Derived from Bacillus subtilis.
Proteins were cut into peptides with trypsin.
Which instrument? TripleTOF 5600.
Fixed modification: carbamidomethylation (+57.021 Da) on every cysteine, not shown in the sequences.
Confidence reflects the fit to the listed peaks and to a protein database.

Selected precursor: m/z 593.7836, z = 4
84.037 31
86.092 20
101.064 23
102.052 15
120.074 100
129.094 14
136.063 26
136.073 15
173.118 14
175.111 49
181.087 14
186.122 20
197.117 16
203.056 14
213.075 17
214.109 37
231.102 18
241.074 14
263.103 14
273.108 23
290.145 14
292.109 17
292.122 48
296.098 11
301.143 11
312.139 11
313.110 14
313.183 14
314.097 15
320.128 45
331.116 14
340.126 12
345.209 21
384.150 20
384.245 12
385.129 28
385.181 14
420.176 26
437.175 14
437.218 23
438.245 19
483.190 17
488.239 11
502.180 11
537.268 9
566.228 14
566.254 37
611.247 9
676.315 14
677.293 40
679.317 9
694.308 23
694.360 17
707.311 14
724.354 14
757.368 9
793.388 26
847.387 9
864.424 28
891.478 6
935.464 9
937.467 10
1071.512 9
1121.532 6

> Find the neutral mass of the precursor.
First m/z − 1.00728, then × 4: 2371.105 Da.

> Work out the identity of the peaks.
290.145 -> y2 +DR | 437.218 -> y3 +F | 566.254 -> y4 +E | 694.308 -> y5 +Q | 793.388 -> y6 +V | 864.424 -> y7 +A | 935.464 -> y8 +A | 1121.532 -> y10 +DA | 320.128 -> b3 +DGF | 483.190 -> b4 +Y | 611.247 -> b5 +Q | 676.315 -> y5-H2O | 677.293 -> y5-NH3 | 847.387 -> y7-NH3 | 707.311 -> b6-NH3 | 136.073 -> imm Y

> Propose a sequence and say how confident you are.
DGFYQIVNVQSDAAAVQEFDR 0.99

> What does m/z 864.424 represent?
m/z 864.424 is y7: the last 7 residues (AVQEFDR), charge 1+.

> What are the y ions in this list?
y2, y3, y4, y5, y6, y7, y8 and y10.

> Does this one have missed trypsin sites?
No missed cleavages.

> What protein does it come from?
Small ribosomal subunit protein bS6 (rpsF, P21468), residues 57 to 77.